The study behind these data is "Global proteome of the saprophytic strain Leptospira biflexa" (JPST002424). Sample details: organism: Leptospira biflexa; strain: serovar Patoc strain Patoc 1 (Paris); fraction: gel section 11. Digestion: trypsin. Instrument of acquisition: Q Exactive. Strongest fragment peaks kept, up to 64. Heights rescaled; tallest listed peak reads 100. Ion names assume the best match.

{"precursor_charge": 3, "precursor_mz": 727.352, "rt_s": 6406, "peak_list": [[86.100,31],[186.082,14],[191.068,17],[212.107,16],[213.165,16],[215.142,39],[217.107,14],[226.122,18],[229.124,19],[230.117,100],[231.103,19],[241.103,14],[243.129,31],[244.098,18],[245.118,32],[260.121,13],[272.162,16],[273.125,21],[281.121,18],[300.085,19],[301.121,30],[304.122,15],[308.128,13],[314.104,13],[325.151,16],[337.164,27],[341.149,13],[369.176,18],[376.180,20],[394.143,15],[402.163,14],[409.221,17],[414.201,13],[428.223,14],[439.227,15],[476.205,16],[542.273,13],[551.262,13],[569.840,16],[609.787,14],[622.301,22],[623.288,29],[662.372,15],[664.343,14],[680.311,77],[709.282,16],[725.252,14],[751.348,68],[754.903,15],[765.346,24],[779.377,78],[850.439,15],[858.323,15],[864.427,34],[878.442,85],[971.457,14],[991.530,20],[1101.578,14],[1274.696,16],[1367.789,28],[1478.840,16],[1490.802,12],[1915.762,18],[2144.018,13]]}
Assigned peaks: imm. L/I 86.100, y2-NH3+ 273.125, y7++ 376.180, y4+ 476.205, y5+ 623.288, y6+ 680.311, y7+ 751.348, b14++ 779.377, y8+ 864.427
Sequences that fit: {"VPEDHEYSIFVLAGFEGDR": "probable"}
Chemical formula: C99H142N24O32 | Monoisotopic mass: 2179.0222 Da | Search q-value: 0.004 | Observed mass: 2179.034 Da